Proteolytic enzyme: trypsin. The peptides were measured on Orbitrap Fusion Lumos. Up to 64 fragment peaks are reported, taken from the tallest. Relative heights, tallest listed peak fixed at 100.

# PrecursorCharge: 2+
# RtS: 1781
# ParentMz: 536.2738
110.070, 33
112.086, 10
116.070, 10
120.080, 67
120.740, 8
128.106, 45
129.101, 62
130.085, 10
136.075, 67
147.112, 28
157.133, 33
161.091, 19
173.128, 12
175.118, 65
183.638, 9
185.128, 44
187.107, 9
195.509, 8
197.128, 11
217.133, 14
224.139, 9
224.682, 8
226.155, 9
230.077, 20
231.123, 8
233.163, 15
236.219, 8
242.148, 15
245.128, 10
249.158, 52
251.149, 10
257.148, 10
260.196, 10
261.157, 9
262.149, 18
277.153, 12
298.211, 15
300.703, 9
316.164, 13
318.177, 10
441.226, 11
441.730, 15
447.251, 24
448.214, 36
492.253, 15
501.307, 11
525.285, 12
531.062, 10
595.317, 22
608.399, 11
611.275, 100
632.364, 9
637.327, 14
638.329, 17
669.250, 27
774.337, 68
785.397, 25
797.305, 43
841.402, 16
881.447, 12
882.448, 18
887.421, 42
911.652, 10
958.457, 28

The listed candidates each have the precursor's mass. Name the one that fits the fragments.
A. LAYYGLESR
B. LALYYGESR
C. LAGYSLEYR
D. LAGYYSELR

B fits best. Tally of matched b and y ions: 5 for A, 9 for B, 6 for C and 5 for D.

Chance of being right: 99%
Peaks accounted for: 175.118 [y_1]; 262.149 [y_2]; 448.214 [y_4]; 611.275 [y_5]; 774.337 [y_6]; 887.421 [y_7]; 958.457 [y_8]; 185.128 [b_2]; 298.211 [b_3]; 157.133 [a_2]; 112.086 [imm(R-NH3)]; 136.075 [imm(Y)]